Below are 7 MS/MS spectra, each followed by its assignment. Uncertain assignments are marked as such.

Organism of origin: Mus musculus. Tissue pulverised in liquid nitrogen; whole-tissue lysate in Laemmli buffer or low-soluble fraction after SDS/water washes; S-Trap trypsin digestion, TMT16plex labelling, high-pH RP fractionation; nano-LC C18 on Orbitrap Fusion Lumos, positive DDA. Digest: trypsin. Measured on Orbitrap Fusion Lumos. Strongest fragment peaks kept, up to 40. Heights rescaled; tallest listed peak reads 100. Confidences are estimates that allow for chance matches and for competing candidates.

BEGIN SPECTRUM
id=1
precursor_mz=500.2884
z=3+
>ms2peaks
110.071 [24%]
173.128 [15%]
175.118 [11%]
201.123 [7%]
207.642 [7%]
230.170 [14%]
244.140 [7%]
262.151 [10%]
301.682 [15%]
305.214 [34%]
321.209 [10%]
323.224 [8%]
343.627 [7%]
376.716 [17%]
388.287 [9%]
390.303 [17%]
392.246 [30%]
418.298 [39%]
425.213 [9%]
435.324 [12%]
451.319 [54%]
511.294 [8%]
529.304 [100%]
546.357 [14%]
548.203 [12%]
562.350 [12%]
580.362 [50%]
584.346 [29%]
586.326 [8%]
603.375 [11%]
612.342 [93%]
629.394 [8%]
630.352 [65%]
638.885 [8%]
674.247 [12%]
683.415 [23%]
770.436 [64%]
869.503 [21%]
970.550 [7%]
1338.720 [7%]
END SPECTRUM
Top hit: (tmtpro)-SHTVW(kyn)EK(tmtpro)
Certainty: 90%
Runners-up: -
Mass error: -0.2 ppm
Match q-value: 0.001
Organism: Mus musculus
Peaks accounted for: 451.319 y1; 580.362 y2; 770.436 y3; 869.503 y4; 970.550 y5; 392.246 b1; 529.304 b2; 630.352 b3; 562.350 y2-H2O; 376.716 y3-H2O++; 511.294 b2-H2O; 612.342 b3-H2O; 173.128 int TV-CO; 201.123 int TV; 110.071 immonium H; 305.214 tag ion

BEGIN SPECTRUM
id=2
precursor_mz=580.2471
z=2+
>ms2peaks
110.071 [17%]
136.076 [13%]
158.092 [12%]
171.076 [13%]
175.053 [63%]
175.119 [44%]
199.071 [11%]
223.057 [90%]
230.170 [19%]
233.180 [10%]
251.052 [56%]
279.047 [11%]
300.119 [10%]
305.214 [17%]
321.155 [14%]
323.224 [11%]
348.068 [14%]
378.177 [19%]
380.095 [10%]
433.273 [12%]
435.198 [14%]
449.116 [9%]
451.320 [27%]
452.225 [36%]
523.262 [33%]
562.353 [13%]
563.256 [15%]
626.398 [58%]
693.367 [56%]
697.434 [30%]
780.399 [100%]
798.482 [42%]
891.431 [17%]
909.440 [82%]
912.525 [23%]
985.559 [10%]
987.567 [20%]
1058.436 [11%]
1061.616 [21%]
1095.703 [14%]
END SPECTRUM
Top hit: TC[+45.9877]ESLGAGGYR
Certainty: 90%
Runners-up: -
Organism: Mus musculus
Peaks accounted for: 175.119 y1; 452.225 y4; 523.262 y5; 693.367 y7; 780.399 y8; 909.440 y9; 1058.436 y10; 251.052 b2; 380.095 b3; 158.092 y1-NH3; 321.155 y2-NH3; 378.177 y3-NH3; 435.198 y4-NH3; 563.256 y6-NH3; 891.431 y9-H2O; 449.116 b4-H2O; 223.057 a2; 279.047 int C[+45.9877]E; 136.076 immonium Y

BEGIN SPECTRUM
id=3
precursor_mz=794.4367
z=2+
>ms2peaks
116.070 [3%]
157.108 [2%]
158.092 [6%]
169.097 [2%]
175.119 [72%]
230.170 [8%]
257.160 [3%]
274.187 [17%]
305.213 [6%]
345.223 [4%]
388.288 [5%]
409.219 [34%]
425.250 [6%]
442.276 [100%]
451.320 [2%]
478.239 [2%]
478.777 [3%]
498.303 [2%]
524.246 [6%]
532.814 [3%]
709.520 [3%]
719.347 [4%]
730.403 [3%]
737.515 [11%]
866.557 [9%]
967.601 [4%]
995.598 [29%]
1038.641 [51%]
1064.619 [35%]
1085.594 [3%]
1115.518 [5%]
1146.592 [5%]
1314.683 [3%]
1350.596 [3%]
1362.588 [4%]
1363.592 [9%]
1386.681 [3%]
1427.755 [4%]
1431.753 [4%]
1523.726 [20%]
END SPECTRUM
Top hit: [+304.2071]-K[+304.2071]EEC[+47.9847]PAVR
Certainty: 40%
Runners-up: -
Peaks accounted for: 175.119 y1; 274.187 y2; 345.223 y3; 442.276 y4; 737.515 b1; 866.557 b2; 995.598 b3; 1146.592 b4; 1314.683 b6; 157.108 y1-H2O; 158.092 y1-NH3; 257.160 y2-NH3; 425.250 y4-NH3; 709.520 a1; 967.601 a3; 169.097 int PA; 305.213 tag ion

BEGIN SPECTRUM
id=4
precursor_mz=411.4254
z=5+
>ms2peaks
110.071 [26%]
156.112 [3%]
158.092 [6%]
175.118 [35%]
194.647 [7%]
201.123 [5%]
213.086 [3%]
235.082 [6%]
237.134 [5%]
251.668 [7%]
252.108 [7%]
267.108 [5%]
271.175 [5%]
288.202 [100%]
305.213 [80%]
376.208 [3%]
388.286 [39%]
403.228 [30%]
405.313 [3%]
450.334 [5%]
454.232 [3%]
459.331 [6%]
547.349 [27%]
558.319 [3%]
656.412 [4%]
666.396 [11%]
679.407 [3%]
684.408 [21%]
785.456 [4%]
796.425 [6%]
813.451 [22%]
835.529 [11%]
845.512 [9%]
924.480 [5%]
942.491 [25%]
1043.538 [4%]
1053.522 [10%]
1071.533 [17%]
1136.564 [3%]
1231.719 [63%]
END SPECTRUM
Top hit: (tmtpro)-KNHEEEM(ox)K(tmtpro)DLR
Certainty: 85%
Runners-up: K(tmtpro)NHEEEM(ox)K(tmtpro)DLR 10%
Mass error: -0.6 ppm
Organism: Homo sapiens
Peaks accounted for (best match): 175.118 y1; 288.202 y2; 403.228 y3; 835.529 y4; 547.349 b2; 684.408 b3; 813.451 b4; 942.491 b5; 1071.533 b6; 158.092 y1-NH3; 271.175 y2-NH3; 666.396 b3-H2O; 796.425 b4-NH3; 924.480 b5-H2O; 1053.522 b6-H2O; 405.313 a1; 656.412 a3; 785.456 a4; 1043.538 a6; 252.108 int NH; 267.108 int HE; 110.071 immonium H; 305.213 tag ion

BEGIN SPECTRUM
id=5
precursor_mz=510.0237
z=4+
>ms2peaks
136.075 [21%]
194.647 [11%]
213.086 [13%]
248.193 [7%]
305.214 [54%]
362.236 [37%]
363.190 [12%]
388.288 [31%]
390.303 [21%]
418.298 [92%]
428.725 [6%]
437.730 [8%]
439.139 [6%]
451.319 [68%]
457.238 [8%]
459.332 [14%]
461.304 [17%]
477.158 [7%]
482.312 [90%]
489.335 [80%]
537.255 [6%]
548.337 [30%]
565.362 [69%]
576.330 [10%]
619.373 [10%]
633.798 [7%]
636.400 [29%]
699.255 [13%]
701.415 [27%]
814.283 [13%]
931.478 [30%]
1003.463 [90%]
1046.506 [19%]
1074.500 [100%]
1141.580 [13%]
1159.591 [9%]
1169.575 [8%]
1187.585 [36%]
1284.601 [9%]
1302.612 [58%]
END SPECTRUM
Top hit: (tmtpro)-LAPDYDALDVANK(tmtpro) plus an aluminium ion in place of three protons (+23.958 Da), site not determined
Certainty: 90%
Runners-up: -
Organism: Mus musculus
Peaks accounted for: 451.319 y1; 565.362 y2; 636.400 y3; 418.298 b1; 489.335 b2; 1003.463 b6; 1074.500 b7; 1187.585 b8; 1302.612 b9; 548.337 y2-NH3; 619.373 y3-NH3; 1169.575 b8-H2O; 1284.601 b9-H2O; 390.303 a1; 1046.506 a7; 1159.591 a8; 699.255 int PD(al)YDAL; 136.075 immonium Y; 305.214 tag ion

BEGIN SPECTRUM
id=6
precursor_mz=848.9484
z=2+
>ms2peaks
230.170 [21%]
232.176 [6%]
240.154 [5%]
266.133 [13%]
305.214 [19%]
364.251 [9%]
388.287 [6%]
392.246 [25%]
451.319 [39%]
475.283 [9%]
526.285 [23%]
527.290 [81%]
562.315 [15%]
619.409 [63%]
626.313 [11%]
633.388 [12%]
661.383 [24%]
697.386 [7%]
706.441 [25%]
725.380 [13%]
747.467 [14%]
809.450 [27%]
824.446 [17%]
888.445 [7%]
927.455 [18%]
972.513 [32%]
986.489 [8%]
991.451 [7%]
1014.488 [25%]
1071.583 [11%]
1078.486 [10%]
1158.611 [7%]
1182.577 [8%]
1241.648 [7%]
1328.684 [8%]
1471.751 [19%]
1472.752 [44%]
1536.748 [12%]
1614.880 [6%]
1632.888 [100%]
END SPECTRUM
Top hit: [+304.2071]-SM[+15.9949]SVYCSPAK[+304.2071]
Certainty: 90%
Runners-up: -
Organism: Mus musculus
Peaks accounted for: 451.319 y1; 619.409 y3; 706.441 y4; 809.450 y5; 972.513 y6; 1071.583 y7; 1158.611 y8; 392.246 b1; 626.313 b3; 725.380 b4; 888.445 b5; 991.451 b6; 1078.486 b7; 527.290 y7-H2O++; 1241.648 y9-CH4SO; 475.283 b2-CH4SO; 562.315 b3-CH4SO; 661.383 b4-CH4SO; 824.446 b5-CH4SO; 927.455 b6-CH4SO; 1014.488 b7-CH4SO; 1182.577 b9-CH4SO; 364.251 a1; 697.386 a4; 305.214 tag ion

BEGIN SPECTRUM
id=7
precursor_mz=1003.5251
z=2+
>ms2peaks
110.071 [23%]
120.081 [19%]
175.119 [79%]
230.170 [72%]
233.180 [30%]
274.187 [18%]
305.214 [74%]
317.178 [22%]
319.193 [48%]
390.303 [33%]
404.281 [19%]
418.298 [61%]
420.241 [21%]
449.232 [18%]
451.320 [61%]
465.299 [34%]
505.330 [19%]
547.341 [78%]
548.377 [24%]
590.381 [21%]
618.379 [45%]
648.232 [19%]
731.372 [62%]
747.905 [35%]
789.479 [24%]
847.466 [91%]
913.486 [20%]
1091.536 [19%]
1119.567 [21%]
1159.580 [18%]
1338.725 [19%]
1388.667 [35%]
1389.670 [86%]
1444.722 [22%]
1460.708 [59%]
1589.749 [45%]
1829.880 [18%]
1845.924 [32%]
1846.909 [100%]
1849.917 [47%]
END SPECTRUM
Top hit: (tmtpro)-LEAPAEEDVW(diox)EILR
Certainty: 35%
Runners-up: -
Peaks accounted for: 175.119 y1; 847.466 y6; 1091.536 y8; 1388.667 y11; 418.298 b1; 547.341 b2; 618.379 b3; 1159.580 b8; 731.372 y5-NH3; 390.303 a1; 590.381 a3; 305.214 tag ion